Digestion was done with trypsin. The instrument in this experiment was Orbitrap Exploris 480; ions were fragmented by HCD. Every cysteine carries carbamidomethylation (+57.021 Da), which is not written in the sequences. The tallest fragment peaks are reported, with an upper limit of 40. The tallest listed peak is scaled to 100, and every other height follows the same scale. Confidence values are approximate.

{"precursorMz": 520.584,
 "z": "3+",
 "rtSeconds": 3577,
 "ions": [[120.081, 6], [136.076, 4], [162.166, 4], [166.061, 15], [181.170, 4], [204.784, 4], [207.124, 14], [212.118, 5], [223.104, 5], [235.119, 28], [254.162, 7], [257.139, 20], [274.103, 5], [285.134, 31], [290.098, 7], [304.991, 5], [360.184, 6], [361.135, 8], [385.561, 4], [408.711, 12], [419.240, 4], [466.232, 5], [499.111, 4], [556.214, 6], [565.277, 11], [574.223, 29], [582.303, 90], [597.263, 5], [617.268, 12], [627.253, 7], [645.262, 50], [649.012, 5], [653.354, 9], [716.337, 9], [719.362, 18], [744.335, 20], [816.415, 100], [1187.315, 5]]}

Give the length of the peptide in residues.
13 residues.

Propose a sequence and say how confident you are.
HFSSDAVPHPRFY
Reliability: 0.99
Competing matches: none in contention

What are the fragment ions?
582.30 -> y4+, 719.36 -> y5+, 360.18 -> y5++, 816.42 -> y6+, 408.71 -> y6++, 285.13 -> b2+, 574.22 -> b5+, 645.26 -> b6+, 744.34 -> b7+, 565.28 -> y4-NH3+, 556.21 -> b5-H2O+, 627.25 -> b6-H2O+, 257.14 -> a2+, 617.27 -> a6+, 716.34 -> a7+, 207.12 -> int PH-CO, 235.12 -> int PH, 254.16 -> int PR, 274.10 -> int SDA, 290.10 -> int SSD, 361.14 -> int SSDA, 120.08 -> imm(F), 136.08 -> imm(Y)